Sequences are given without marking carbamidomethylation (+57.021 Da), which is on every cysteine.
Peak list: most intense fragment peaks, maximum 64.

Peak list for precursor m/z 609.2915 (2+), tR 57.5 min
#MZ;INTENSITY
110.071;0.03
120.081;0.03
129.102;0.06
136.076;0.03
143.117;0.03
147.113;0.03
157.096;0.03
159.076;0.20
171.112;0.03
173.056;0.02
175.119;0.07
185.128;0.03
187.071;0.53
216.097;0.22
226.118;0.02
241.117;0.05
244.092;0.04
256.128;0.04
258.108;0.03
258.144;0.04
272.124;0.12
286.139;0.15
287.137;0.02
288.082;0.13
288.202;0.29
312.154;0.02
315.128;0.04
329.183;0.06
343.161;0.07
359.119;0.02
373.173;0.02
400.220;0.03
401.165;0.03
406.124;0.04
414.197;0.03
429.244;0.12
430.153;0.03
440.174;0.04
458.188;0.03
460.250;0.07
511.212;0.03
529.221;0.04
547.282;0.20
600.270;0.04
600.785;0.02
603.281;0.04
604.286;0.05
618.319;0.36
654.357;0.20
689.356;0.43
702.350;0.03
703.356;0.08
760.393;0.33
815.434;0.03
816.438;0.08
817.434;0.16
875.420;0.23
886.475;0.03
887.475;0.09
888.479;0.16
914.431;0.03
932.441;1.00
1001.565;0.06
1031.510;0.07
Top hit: DAVGDAAASGDLR [confident, 99%]
Mods: none; Monoisotopic mass: 1216.5684 Da; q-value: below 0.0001
Peak labels:
129.102	int. VG-CO
143.117	int. AV-CO
157.096	int. VG
159.076	a2
171.112	int. AV
173.056	int. GD
175.119	y1
187.071	b2
244.092	int. GDA
258.108	int. DAA
258.144	a3
272.124	int. VGD
286.139	b3
287.137	int. AASG
288.202	y2
315.128	int. GDAA
343.161	b4
373.173	int. SGDL
440.174	b5-H2O
458.188	b5
460.250	y4
511.212	b6-H2O
529.221	b6
547.282	y5
618.319	y6
689.356	y7
760.393	y8
875.420	y9
914.431	y10-H2O
932.441	y10
1031.510	y11
Looks chimeric with: TNIALVENNAR/2 at m/z 607.83, with b2 216.097, b3 329.183, b4 400.220, y5 603.281, y6 702.350, y7 815.434, y8 886.475

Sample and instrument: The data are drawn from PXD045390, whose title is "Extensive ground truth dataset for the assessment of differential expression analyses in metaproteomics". Protein digestion was performed with trypsin. Spectra were recorded on Orbitrap Exploris 480 using HCD fragmentation.